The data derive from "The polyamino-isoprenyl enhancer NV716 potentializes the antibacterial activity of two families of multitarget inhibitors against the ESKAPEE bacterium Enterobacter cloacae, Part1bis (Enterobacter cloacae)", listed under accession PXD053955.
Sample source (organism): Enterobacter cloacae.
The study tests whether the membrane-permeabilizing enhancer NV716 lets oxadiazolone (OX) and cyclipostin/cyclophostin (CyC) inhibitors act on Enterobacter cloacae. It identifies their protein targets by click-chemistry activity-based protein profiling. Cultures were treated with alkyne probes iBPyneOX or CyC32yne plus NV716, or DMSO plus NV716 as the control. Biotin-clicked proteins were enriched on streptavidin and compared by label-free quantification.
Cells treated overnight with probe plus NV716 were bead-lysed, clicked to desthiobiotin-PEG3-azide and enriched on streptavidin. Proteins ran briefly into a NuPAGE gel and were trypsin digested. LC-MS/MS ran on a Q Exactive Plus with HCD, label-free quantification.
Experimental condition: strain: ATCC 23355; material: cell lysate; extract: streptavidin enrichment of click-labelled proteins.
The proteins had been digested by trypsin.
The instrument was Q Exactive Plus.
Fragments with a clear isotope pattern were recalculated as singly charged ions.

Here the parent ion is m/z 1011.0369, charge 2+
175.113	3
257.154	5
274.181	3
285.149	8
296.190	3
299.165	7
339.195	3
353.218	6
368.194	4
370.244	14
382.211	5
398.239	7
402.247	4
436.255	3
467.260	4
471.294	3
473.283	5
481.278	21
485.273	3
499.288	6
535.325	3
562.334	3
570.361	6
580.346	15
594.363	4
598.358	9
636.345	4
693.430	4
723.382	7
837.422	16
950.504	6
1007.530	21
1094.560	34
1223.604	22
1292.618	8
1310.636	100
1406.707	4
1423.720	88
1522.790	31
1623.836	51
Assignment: LGAGVTVISESGINSYAQVR
Estimated probability: 0.99
Monoisotopic mass: 2020.0589 Da
Share of listed intensity explained: 88%
Bond coverage: 13 of 19
Observed mass: 2020.059 Da
Ion assignments:
1310.64: y_12
1423.72: y_13
1623.84: y_15
1094.56: y_10
1522.79: y_14
1223.60: y_11
481.28: b_6-H2O
1007.53: y_9
837.42: y_7
580.35: b_7-H2O
370.24: a_5
598.36: b_7
1292.62: y_12-H2O
398.24: b_5
723.38: y_6
499.29: b_6
950.50: y_8
570.36: a_7
473.28: y_4
693.43: b_8-H2O
402.25: y_3
636.35: y_5
1406.71: y_13-NH3
471.29: a_6